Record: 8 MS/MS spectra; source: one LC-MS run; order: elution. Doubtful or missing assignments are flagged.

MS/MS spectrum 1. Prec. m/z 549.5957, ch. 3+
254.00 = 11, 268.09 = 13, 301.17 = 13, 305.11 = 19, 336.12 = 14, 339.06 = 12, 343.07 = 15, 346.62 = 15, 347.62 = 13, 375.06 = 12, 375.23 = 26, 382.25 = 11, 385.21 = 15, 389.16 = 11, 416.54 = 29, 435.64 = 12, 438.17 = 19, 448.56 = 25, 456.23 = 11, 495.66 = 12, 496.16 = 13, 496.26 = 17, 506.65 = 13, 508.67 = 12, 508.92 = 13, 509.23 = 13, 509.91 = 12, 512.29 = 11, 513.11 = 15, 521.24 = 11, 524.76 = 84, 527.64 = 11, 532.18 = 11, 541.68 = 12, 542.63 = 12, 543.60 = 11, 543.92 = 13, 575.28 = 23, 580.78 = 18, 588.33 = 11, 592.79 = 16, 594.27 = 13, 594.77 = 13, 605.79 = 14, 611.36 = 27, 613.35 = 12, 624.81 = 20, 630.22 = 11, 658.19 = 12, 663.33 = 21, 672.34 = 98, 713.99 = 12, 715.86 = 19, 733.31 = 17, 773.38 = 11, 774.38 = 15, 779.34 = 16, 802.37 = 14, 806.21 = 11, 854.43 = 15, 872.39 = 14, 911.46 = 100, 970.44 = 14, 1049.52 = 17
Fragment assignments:
| m/z | ion |
|---|---|
| 375.23 | y3 |
| 438.17 | int. HGQD |
| 448.56 | y12+++ |
| 456.23 | y8++ |
| 512.29 | y4 |
| 521.24 | int. PTHGQ |
| 524.76 | y9++ |
| 543.60 | prec-H2O+++ |
| 543.92 | prec-NH3+++ |
| 575.28 | y10++ |
| 611.36 | y5 |
| 663.33 | y12-H2O++ |
| 672.34 | y12++ |
| 715.86 | y13++ |
| 773.38 | y14++ |
| 854.43 | y7 |
| 911.46 | y8 |
Proposed peptide: TDSPPTHGQDVHVTR (99%)
Error: -9.4 ppm | Intensity explained: 45% | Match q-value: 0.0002 | Precursor neutral mass: 1645.765 Da | Order not fixed by the main ion series: Q9-D10, V13-R15

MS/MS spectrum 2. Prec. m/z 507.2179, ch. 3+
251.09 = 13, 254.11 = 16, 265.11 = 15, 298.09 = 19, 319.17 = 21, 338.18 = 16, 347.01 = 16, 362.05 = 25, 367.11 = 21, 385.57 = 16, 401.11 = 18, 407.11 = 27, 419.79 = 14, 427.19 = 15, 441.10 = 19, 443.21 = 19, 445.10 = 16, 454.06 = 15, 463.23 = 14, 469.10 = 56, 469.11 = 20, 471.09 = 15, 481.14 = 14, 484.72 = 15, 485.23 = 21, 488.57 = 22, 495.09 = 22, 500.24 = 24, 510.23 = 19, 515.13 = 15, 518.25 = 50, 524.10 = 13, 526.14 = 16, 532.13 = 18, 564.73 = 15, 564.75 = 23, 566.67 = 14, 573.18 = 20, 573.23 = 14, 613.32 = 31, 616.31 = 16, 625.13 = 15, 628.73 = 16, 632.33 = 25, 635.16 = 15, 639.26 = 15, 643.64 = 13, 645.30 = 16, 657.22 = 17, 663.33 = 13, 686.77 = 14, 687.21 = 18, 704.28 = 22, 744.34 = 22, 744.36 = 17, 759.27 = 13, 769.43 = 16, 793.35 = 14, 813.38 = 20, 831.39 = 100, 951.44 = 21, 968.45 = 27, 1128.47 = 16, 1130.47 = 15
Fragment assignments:
| m/z | ion |
|---|---|
| 443.21 | y3 |
| 484.72 | y8++ |
| 564.75 | y9++ |
| 613.32 | y5 |
| 744.36 | y6 |
| 813.38 | y7-H2O |
| 831.39 | y7 |
| 968.45 | y8 |
| 1128.47 | y9 |
Proposed peptide: LDYC[+57.0215]HSMGIMHR (80%)
Precursor neutral mass: 1518.632 Da

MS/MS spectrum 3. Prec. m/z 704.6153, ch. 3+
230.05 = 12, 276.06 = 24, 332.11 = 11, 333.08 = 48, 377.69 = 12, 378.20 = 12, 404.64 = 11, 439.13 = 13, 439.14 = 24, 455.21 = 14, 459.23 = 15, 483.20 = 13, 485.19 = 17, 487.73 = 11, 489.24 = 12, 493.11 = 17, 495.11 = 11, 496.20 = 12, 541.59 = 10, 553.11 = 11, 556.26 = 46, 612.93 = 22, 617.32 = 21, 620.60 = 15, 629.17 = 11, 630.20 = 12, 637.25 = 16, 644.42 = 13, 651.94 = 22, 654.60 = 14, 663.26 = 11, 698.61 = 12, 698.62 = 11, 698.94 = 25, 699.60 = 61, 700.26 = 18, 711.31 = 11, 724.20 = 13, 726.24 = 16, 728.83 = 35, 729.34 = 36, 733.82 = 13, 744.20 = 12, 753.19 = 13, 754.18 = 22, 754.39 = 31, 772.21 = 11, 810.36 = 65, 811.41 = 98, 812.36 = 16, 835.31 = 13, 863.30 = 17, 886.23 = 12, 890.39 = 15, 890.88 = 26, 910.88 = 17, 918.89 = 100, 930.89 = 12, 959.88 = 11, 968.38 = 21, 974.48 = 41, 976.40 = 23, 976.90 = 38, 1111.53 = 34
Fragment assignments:
| m/z | ion |
|---|---|
| 276.06 | b2 |
| 333.08 | b3 |
| 377.69 | y6++ |
| 439.13 | int. C[+57.0215]YD |
| 487.73 | y8++ |
| 493.11 | b4 |
| 556.26 | y9++ |
| 612.93 | y15+++ |
| 617.32 | y5 |
| 698.62 | prec-H2O+++ |
| 698.94 | prec-NH3+++ |
| 728.83 | y12++ |
| 729.34 | y12++ isotope |
| 753.19 | b6-H2O |
| 754.39 | y6 |
| 810.36 | y13++ |
| 811.41 | y7 |
| 890.39 | y14++ |
| 918.89 | y15++ |
| 974.48 | y8 |
| 976.40 | y16++ |
| 976.90 | y16++ isotope |
| 1111.53 | y9 |
Proposed peptide: C[+57.0215]DGC[+57.0215]YDMVHYGHSNQLR (99%)
Error: -7.9 ppm | Intensity explained: 55% | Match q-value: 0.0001 | Precursor neutral mass: 2110.824 Da | Order not fixed by the main ion series: D6-V8, S13-R17

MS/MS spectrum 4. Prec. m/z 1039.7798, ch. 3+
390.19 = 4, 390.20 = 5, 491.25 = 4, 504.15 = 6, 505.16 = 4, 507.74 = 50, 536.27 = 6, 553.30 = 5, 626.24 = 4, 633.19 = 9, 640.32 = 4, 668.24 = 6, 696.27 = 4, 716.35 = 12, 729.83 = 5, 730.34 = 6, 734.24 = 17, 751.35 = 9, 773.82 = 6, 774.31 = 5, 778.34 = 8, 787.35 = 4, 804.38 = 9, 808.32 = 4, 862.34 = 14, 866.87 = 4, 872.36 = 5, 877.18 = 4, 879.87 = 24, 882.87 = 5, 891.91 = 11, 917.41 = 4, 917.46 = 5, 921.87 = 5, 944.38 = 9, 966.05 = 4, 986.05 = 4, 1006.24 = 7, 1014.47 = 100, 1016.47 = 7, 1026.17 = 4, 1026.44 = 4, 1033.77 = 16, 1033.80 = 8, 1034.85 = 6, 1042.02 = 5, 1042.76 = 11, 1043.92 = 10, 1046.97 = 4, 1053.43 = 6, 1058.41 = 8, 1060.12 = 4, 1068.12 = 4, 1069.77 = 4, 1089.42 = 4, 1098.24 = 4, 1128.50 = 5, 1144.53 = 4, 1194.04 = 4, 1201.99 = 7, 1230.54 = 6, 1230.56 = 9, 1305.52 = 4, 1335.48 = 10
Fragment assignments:
| m/z | ion |
|---|---|
| 390.20 | y3 |
| 491.25 | y4 |
| 504.15 | b4 |
| 507.74 | y9++ |
| 553.30 | int. PLNVE |
| 633.19 | b5 |
| 640.32 | int. PLNVES |
| 668.24 | b11++ |
| 716.35 | y6 |
| 729.83 | y13++ |
| 730.34 | y13++ isotope |
| 734.24 | b6 |
| 778.34 | y14-NH3++ |
| 862.34 | b7 |
| 879.87 | b15++ |
| 891.91 | y16++ |
| 917.41 | y8 |
| 944.38 | b16++ |
| 1014.47 | y9 |
| 1033.77 | prec-H2O+++ |
| 1043.92 | b18-NH3++ |
| 1128.50 | y20++ |
| 1230.56 | y11 |
| 1305.52 | b23-NH3++ |
| 1335.48 | b11 |
Proposed peptide: C[+39.9949]C[+57.0215]SLETKPEC[+57.0215]SPLNVESEPNSPQTQDK (40%)
Precursor neutral mass: 3116.318 Da

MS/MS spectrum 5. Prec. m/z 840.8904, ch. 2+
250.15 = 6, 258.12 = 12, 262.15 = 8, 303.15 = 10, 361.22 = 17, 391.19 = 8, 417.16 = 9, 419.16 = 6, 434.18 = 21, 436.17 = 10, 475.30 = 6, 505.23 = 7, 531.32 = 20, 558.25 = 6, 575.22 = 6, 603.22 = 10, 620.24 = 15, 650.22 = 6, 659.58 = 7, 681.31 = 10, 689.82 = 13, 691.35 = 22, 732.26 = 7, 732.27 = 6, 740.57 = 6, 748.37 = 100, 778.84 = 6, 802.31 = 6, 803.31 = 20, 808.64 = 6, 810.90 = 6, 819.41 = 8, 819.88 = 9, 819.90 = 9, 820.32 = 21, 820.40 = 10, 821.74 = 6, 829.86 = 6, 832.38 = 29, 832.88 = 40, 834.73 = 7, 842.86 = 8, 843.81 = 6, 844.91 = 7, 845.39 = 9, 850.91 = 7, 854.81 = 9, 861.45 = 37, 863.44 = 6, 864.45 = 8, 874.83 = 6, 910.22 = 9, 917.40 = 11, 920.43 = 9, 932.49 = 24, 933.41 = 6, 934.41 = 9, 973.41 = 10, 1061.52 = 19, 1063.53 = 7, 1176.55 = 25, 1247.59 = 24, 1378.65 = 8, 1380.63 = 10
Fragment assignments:
| m/z | ion |
|---|---|
| 262.15 | y2 |
| 303.15 | b2 |
| 361.22 | y3 |
| 417.16 | b3-NH3 |
| 434.18 | b3 |
| 505.23 | b4 |
| 531.32 | y5 |
| 603.22 | b5-NH3 |
| 620.24 | b5 |
| 681.31 | y13-NH3++ |
| 689.82 | y13++ |
| 691.35 | y6 |
| 732.27 | b6-NH3 |
| 748.37 | y7 |
| 802.31 | b7-H2O |
| 803.31 | b7-NH3 |
| 820.32 | b7 |
| 832.38 | prec-NH3++ |
| 832.88 | prec-NH3++ isotope |
| 861.45 | y8 |
| 932.49 | y9 |
| 933.41 | b8 |
| 973.41 | b9-NH3 |
| 1061.52 | y10 |
| 1176.55 | y11 |
| 1247.59 | y12 |
| 1378.65 | y13 |
Proposed peptide: K[+43.0058]MMADEALGC[+57.0215]GLVSR (75%) / [+43.0058]-KMMADEALGC[+57.0215]GLVSR (15%)
Precursor neutral mass: 1679.766 Da

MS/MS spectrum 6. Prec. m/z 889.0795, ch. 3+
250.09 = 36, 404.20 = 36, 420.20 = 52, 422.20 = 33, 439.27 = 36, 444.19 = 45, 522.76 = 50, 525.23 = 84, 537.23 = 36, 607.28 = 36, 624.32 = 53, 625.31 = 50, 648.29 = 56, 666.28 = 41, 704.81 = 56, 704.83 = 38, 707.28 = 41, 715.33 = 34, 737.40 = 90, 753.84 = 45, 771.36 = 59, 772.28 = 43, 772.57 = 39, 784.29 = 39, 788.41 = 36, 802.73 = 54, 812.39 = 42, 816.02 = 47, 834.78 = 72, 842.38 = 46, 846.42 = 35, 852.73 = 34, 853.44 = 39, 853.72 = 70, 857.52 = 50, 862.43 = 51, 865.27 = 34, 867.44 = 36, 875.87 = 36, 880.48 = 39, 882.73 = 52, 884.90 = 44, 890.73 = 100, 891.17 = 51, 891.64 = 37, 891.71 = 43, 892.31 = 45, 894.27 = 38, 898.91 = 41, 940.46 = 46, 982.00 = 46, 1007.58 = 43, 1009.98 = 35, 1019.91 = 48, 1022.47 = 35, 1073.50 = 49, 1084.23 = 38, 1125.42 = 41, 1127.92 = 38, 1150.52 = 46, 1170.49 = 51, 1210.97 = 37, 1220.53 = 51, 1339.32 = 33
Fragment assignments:
| m/z | ion |
|---|---|
| 420.20 | y4-H2O |
| 607.28 | y6-NH3 |
| 624.32 | y6 |
| 648.29 | b13-H2O++ |
| 704.83 | b14-H2O++ |
| 737.40 | y7 |
| 771.36 | b15++ |
| 884.90 | b17++ |
Proposed peptide: IESSSSHVAEGQTLDLNC[+57.0215]LVSGQPH (55%)
Precursor neutral mass: 2664.217 Da

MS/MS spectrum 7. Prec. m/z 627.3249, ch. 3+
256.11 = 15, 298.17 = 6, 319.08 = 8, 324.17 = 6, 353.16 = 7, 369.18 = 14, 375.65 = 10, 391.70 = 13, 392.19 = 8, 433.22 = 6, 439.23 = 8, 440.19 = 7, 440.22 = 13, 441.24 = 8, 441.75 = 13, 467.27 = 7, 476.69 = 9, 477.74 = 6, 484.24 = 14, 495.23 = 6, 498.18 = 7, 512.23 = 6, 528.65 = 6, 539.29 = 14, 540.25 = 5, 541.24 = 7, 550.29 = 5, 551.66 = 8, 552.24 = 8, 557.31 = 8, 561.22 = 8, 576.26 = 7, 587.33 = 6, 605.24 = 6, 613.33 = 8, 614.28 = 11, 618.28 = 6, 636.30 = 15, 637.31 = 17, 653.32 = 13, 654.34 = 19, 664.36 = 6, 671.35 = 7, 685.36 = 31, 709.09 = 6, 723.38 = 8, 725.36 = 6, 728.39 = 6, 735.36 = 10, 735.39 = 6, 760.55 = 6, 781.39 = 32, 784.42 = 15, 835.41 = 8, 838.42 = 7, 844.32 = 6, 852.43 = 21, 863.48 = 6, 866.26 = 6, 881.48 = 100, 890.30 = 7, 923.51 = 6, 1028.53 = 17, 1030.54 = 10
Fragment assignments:
| m/z | ion |
|---|---|
| 256.11 | b2 |
| 369.18 | b3 |
| 440.19 | int. SNTH |
| 440.22 | b4 |
| 441.24 | y8++ |
| 539.29 | b5 |
| 550.29 | y10++ |
| 636.30 | b6-NH3 |
| 671.35 | y12++ |
| 685.36 | y6 |
| 781.39 | b7 |
| 784.42 | y7 |
| 835.41 | b8-NH3 |
| 852.43 | b8 |
| 881.48 | y8 |
| 1028.53 | y9 |
Proposed peptide: S[-18.0106]WLAVNQAFPVSNTHVK (85%)
Error: -11.3 ppm | Intensity explained: 46% | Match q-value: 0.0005 | Precursor neutral mass: 1878.953 Da | Order not fixed by the main ion series: S1-W2, N6-Q7, S12-K17

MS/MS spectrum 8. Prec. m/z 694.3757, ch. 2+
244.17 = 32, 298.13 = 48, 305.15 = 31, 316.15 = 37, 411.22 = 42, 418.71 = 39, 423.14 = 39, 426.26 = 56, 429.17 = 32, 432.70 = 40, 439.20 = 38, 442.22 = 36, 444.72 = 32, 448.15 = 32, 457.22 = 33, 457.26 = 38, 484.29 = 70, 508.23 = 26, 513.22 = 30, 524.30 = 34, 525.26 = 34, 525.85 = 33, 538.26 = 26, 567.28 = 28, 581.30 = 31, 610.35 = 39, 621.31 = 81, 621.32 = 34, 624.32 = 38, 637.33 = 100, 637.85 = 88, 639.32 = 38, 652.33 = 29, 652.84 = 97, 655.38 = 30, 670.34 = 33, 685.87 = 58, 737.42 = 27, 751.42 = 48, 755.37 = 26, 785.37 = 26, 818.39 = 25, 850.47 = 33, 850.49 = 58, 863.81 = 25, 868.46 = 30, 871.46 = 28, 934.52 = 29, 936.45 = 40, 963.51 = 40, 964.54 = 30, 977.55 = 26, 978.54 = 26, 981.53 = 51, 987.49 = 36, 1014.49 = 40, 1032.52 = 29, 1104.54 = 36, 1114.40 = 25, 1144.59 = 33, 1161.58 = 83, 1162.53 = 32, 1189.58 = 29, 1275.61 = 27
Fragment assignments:
| m/z | ion |
|---|---|
| 244.17 | y2 |
| 411.22 | b4 |
| 524.30 | b5 |
| 538.26 | y4 |
| 581.30 | y10++ |
| 621.32 | b6-NH3 |
| 637.33 | y5 |
| 637.85 | y11++ |
| 685.87 | prec-NH3++ |
| 751.42 | b7 |
| 850.49 | b8 |
| 963.51 | b9-H2O |
| 977.55 | y8 |
| 981.53 | b9 |
| 1144.59 | b10 |
| 1161.58 | y10 |
Proposed peptide: ILSD[-18.0106]LNLVMYPK (45%) / ILS[-18.0106]DLNLVMYPK (45%)
Precursor neutral mass: 1386.737 Da

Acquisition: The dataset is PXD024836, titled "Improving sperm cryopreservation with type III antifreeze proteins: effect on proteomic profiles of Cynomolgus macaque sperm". The sample: organism: Macaca fascicularis; material: sperm. Proteins were subjected to digestion with trypsin. Instrument for these spectra: timsTOF Pro.